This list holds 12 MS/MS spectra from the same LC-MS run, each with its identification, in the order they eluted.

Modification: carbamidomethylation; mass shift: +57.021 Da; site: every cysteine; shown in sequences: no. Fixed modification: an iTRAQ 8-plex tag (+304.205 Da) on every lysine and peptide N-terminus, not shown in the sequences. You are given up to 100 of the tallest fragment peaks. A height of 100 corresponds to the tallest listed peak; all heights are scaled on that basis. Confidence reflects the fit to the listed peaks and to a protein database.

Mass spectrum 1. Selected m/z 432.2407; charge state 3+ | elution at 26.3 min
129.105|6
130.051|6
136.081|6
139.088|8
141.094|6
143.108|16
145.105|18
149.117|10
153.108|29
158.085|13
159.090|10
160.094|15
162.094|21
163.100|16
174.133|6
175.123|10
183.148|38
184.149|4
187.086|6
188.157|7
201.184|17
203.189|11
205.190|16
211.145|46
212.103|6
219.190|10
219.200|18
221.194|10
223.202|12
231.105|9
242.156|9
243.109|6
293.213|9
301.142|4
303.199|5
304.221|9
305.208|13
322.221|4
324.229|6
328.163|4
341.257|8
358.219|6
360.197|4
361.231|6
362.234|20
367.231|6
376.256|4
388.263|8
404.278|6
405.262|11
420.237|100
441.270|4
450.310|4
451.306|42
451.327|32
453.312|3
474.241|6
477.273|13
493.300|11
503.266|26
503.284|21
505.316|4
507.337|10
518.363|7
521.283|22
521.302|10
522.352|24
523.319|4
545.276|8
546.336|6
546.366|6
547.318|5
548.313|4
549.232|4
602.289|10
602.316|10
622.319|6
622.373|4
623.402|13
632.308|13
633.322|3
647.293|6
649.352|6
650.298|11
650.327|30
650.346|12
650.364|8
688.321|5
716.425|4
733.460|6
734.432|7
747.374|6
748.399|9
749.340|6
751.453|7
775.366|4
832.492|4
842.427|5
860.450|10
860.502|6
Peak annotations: 360.20 -> y3+, 474.24 -> y4+, 545.28 -> y5+, 602.29 -> y6+, 362.23 -> b1+, 518.36 -> a3+
Best match: GALFGANANR - fairly high
Molecular formula: C49[13C]7H91N18[15N]O16

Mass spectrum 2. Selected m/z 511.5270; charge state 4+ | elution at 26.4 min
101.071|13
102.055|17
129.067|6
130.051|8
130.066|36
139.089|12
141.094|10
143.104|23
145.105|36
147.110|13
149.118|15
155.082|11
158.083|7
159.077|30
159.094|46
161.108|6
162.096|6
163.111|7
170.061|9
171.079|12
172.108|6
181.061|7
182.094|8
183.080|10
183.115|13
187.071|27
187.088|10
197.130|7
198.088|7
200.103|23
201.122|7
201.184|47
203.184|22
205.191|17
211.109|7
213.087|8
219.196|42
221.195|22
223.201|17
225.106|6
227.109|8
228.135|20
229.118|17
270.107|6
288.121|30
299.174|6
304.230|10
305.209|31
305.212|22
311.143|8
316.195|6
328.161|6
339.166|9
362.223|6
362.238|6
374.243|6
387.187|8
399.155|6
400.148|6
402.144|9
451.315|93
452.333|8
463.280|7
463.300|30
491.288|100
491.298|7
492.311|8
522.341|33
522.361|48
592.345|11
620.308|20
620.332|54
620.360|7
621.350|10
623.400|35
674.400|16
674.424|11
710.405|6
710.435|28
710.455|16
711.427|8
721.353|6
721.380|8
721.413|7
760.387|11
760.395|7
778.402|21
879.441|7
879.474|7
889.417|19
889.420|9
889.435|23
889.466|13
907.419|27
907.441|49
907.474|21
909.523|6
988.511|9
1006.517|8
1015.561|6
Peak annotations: 451.32 -> y1+, 522.36 -> y2+, 623.40 -> y3+, 710.44 -> y4+, 909.52 -> y6+, 491.29 -> b1+, 620.33 -> b2+, 721.38 -> b3+, 778.40 -> b4+, 907.44 -> b5+, 1006.52 -> b6+, 760.40 -> b4-H2O+, 889.44 -> b5-H2O+, 988.51 -> b6-H2O+, 463.30 -> a1+, 592.35 -> a2+, 328.16 -> int(QAQ), 387.19 -> int(TGEV), 101.07 -> imm Q, 102.06 -> imm E, 159.09 -> imm W, 305.21 -> whole tag
Best match: WETGEVQAQSTAK - high
Molecular formula: C75[13C]14H143N23[15N]2O29

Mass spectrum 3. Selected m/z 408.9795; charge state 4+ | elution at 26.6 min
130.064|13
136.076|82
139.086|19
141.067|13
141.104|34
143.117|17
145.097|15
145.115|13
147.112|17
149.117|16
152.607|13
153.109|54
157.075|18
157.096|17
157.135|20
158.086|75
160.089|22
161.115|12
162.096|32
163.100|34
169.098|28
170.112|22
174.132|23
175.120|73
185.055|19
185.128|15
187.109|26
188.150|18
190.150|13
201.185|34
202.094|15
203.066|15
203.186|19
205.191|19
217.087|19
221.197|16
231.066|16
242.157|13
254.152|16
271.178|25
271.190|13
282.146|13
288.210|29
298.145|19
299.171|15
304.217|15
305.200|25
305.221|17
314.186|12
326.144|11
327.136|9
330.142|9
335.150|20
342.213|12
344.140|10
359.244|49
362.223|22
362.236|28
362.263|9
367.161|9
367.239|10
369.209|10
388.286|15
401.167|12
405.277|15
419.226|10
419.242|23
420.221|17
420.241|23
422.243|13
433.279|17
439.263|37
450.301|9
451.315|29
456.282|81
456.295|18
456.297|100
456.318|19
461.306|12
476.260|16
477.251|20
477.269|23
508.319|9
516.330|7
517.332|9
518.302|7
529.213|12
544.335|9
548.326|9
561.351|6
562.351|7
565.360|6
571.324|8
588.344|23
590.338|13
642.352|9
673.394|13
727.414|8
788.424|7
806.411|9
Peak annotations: 451.32 -> y1+, 565.36 -> y2+, 420.24 -> b1+, 477.27 -> b2+, 590.34 -> b3+, 806.41 -> b5+, 548.33 -> y2-NH3+, 673.39 -> b4-H2O+, 788.42 -> b5-H2O+, 562.35 -> a3+, 136.08 -> imm Y
Best match: DGLTDVYNK - fairly high
Molecular formula: C58[13C]14H117N17[15N]2O23

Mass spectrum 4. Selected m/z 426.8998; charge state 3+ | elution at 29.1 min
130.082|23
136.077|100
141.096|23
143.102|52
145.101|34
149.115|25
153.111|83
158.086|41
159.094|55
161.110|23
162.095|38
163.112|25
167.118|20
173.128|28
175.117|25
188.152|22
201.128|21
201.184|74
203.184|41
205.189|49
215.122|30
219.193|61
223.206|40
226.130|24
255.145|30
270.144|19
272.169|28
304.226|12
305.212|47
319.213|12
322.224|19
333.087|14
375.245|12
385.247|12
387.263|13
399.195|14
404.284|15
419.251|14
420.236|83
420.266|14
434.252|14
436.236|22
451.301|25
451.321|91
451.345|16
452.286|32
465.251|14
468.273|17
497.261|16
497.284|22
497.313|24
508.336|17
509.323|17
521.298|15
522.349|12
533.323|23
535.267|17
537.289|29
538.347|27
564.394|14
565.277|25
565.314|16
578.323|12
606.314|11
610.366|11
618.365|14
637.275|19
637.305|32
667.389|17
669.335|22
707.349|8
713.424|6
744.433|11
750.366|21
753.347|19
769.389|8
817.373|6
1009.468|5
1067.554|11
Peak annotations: 175.12 -> y1+, 272.17 -> y2+, 497.28 -> y4+, 610.37 -> y5+, 667.39 -> y6+, 452.29 -> b1+, 669.34 -> b3+, 255.15 -> y2-NH3+, 305.21 -> whole tag
Best match: FCGLPQPR - fairly high
Molecular formula: C50[13C]7H91N16[15N]O14S

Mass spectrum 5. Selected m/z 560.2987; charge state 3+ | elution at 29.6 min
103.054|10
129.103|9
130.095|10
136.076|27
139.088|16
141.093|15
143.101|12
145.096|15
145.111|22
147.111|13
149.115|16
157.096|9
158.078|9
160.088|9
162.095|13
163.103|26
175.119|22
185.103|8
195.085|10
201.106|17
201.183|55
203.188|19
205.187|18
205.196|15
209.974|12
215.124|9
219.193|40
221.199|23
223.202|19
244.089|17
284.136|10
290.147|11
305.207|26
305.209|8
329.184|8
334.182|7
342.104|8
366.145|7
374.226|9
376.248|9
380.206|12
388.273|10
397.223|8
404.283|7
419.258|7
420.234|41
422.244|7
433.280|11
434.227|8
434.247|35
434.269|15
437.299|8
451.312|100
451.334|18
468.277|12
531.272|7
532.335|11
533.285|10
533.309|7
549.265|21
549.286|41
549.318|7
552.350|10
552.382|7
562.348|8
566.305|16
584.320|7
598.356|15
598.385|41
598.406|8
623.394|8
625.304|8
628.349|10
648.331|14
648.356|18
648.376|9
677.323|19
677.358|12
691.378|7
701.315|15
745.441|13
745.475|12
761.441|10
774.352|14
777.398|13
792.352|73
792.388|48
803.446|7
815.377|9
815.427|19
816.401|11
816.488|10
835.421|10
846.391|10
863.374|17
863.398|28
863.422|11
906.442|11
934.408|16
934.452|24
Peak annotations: 451.31 -> y1+, 598.39 -> y2+, 745.44 -> y3+, 816.49 -> y4+, 434.25 -> b1+, 549.29 -> b2+, 677.32 -> b3+, 792.35 -> b4+, 863.40 -> b5+, 934.45 -> b6+, 531.27 -> b2-H2O+, 774.35 -> b4-H2O+, 846.39 -> b5-NH3+, 906.44 -> a6+, 290.15 -> int(AAF), 305.21 -> whole tag
Best match: EDQDAAFFK - high
Molecular formula: C62[13C]14H115N17[15N]2O23

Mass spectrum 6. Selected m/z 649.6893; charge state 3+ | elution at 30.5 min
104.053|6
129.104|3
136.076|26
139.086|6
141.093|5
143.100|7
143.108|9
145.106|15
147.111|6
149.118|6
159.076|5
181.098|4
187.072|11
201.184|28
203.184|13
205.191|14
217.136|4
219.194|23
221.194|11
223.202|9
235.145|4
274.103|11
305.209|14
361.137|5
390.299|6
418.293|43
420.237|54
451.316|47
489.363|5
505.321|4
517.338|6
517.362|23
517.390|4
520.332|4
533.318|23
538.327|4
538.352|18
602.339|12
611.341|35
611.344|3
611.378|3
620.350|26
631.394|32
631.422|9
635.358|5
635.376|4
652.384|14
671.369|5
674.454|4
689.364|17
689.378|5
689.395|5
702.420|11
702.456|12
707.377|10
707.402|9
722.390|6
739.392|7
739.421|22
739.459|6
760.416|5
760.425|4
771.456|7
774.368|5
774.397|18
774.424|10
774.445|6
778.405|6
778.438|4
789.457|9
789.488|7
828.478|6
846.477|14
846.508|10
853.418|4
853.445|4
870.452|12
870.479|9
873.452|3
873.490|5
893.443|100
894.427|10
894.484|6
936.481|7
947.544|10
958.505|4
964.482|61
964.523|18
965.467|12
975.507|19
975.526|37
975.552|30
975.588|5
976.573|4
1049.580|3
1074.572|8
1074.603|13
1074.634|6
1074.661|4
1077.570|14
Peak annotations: 451.32 -> y1+, 611.34 -> y2+, 774.42 -> y3+, 873.49 -> y4+, 418.29 -> b1+, 517.36 -> b2+, 631.42 -> b3+, 702.46 -> b4+, 789.49 -> b5+, 846.51 -> b6+, 975.55 -> b7+, 1074.60 -> b8+, 771.46 -> b5-H2O+, 828.48 -> b6-H2O+, 958.51 -> b7-NH3+, 390.30 -> a1+, 489.36 -> a2+, 674.45 -> a4+, 136.08 -> imm Y
Best match: LVNASGEVVYCK - fairly high
Molecular formula: C72[13C]14H143N21[15N]2O25S

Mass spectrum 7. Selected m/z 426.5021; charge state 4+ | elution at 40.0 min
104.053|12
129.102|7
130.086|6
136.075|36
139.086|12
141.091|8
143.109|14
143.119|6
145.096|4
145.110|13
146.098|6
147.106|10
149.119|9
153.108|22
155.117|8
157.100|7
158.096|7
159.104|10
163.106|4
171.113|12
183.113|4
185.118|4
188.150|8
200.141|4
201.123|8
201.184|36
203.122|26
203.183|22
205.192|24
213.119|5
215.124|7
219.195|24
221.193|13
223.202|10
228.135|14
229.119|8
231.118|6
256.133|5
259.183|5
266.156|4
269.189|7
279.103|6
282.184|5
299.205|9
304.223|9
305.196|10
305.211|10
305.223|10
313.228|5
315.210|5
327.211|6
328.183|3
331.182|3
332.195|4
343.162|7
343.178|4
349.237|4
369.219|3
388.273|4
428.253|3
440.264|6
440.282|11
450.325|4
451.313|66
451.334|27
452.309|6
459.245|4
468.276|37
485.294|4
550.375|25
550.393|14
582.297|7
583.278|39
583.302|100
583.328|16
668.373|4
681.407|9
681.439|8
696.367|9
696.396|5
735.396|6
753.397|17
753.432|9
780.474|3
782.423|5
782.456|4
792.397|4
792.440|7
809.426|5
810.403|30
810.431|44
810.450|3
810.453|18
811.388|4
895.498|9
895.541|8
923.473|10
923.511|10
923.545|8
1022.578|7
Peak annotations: 451.31 -> y1+, 550.39 -> y2+, 681.44 -> y3+, 468.28 -> b1+, 583.30 -> b2+, 696.40 -> b3+, 753.40 -> b4+, 810.43 -> b5+, 923.51 -> b6+, 1022.58 -> b7+, 735.40 -> b4-H2O+, 440.28 -> a1+, 228.14 -> int(LGG), 343.16 -> int(DLGG), 104.05 -> imm M, 136.08 -> imm Y, 305.21 -> whole tag
Best match: YDLGGLVMVK - high
Molecular formula: C64[13C]14H131N17[15N]2O20S

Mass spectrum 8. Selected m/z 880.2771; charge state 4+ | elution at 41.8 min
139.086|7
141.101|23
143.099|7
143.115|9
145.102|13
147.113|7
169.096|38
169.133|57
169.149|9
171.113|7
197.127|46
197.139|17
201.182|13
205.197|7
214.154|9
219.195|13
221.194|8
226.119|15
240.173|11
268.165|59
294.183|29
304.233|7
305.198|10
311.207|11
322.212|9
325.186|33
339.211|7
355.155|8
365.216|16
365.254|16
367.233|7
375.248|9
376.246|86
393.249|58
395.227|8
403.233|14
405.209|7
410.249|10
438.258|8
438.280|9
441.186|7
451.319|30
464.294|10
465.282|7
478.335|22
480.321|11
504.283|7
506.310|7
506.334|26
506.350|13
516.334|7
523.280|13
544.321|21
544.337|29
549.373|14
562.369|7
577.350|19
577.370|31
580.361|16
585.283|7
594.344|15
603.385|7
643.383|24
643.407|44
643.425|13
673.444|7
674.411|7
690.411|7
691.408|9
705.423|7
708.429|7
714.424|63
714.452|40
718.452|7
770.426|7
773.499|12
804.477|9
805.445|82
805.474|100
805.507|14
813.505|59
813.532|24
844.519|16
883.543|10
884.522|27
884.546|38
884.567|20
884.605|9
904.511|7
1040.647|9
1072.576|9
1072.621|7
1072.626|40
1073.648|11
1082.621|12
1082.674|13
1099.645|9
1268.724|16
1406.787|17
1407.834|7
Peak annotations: 451.32 -> y1+, 580.36 -> y2+, 708.43 -> y3+, 805.47 -> y4+, 403.23 -> y4++, 1072.63 -> y7+, 376.25 -> b1+, 544.34 -> b3+, 643.41 -> b4+, 714.45 -> b5+, 813.51 -> b6+, 884.55 -> b7+, 690.41 -> y3-H2O+, 577.35 -> y8-H2O++, 516.33 -> a3+, 268.17 -> int(PAV), 325.19 -> int(PVQ), 365.22 -> int(PVAP), 367.23 -> int(VAPV), 393.25 -> int(PPVV), 395.23 -> int(PTPV), 506.33 -> int(PPVVI), 577.37 -> int(PPVVIA)
Best match: APAVAVAPTPVQPPVVIAPVAPVPAVPQEK - fairly high
Molecular formula: C151[13C]14H273N39[15N]2O42

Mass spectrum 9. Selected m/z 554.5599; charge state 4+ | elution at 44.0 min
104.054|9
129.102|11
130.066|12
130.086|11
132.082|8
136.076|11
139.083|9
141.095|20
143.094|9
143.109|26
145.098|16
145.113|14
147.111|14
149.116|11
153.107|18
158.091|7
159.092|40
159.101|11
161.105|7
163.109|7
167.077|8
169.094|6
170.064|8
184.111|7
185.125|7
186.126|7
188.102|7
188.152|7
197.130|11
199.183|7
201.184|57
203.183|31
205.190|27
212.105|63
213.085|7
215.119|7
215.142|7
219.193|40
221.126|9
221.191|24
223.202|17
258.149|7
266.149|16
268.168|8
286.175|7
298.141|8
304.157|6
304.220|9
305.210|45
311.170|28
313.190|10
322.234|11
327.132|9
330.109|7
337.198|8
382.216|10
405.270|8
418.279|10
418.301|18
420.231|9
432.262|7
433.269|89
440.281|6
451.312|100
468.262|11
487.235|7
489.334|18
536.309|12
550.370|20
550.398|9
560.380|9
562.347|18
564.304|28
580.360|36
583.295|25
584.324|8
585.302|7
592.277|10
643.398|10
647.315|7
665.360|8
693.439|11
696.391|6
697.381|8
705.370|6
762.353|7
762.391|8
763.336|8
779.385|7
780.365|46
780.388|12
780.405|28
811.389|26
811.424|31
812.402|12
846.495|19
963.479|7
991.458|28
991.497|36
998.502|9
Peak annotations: 451.31 -> y1+, 580.36 -> y2+, 693.44 -> y3+, 433.27 -> b1+, 564.30 -> b2+, 665.36 -> b3+, 780.39 -> b4+, 991.50 -> b6+, 562.35 -> y2-H2O+, 405.27 -> a1+, 536.31 -> a2+, 963.48 -> a6+, 286.18 -> int(ALT), 311.17 -> int(PNV), 104.05 -> imm M, 305.21 -> whole tag
Best match: QMTDPNVALTFLEK - high
Molecular formula: C85[13C]14H163N23[15N]2O29S

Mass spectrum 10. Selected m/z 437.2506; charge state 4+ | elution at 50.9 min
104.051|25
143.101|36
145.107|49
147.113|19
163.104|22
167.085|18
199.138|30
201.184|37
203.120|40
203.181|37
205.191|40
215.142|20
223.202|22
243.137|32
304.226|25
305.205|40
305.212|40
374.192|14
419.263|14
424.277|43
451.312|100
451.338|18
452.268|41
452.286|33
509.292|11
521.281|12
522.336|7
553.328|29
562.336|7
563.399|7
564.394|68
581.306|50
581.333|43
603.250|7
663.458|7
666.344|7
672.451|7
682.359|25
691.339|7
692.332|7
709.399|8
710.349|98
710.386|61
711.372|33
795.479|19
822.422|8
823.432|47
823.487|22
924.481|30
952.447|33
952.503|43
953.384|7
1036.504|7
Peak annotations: 451.31 -> y1+, 564.39 -> y2+, 663.46 -> y3+, 452.29 -> b1+, 581.33 -> b2+, 952.50 -> b5+, 553.33 -> a2+, 682.36 -> a3+, 104.05 -> imm M, 305.21 -> whole tag
Best match: FEELEMVLK - high
Molecular formula: C66[13C]14H132N16[15N]2O22S

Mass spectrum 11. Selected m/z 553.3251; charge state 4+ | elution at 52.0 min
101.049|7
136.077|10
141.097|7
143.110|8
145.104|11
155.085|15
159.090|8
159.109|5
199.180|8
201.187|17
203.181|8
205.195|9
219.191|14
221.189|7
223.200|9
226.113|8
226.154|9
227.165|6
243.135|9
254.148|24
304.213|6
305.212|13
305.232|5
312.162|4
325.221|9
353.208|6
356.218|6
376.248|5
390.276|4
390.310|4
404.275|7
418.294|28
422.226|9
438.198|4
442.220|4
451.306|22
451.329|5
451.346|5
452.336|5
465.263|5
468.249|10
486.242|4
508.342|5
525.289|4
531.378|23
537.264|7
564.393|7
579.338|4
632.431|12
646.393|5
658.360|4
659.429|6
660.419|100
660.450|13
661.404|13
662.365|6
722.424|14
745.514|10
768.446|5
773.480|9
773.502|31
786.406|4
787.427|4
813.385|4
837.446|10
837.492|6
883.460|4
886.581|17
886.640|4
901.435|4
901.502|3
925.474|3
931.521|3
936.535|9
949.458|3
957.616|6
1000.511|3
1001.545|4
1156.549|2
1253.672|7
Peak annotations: 451.31 -> y1+, 1000.51 -> y6+, 1253.67 -> y9+, 418.29 -> b1+, 531.38 -> b2+, 660.42 -> b3+, 773.50 -> b4+, 886.58 -> b5+, 957.62 -> b6+, 883.46 -> y5-H2O+, 442.22 -> y5-H2O++, 632.43 -> a3+, 254.15 -> int(PGV), 356.22 -> int(LEL), 305.21 -> whole tag
Best match: ILELLAPGVVDSM(+15.99)TK - high
Molecular formula: C85[13C]14H172N22[15N]2O29S

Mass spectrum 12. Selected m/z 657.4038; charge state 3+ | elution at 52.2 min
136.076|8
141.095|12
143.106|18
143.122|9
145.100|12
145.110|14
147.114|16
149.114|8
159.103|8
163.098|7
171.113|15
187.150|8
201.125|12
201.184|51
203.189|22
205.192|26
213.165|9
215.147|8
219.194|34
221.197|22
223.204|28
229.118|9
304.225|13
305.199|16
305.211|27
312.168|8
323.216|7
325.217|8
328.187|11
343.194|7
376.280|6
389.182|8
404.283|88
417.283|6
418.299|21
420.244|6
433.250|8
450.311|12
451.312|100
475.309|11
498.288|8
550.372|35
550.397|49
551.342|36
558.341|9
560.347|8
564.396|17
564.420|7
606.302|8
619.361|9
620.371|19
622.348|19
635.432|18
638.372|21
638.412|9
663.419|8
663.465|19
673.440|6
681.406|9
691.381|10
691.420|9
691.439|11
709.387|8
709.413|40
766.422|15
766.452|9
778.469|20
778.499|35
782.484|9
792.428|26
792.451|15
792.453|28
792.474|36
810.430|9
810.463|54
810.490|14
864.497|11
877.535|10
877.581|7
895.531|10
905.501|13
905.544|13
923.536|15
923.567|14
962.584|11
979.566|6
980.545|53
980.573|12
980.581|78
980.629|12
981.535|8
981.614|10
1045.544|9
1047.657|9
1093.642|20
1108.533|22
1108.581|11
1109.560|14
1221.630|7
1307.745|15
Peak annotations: 451.31 -> y1+, 550.40 -> y2+, 663.47 -> y3+, 778.50 -> y4+, 877.58 -> y5+, 1047.66 -> y7+, 404.28 -> b1+, 551.34 -> b2+, 638.37 -> b3+, 709.41 -> b4+, 810.46 -> b5+, 923.54 -> b6+, 980.57 -> b7+, 1093.64 -> b8+, 1307.75 -> b10+, 620.37 -> b3-H2O+, 691.42 -> b4-H2O+, 792.45 -> b5-H2O+, 905.54 -> b6-H2O+, 376.28 -> a1+, 328.19 -> int(LVD), 343.19 -> int(ATLG), 305.21 -> whole tag
Best match: VFSATLGLVDIVK - high
Molecular formula: C78[13C]14H156N20[15N]2O24

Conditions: Sample origin: Felis catus. Recorded for this sample: time: 7 days post-infection. Protein digestion was performed with trypsin. Mass spectrometer used: TripleTOF 5600.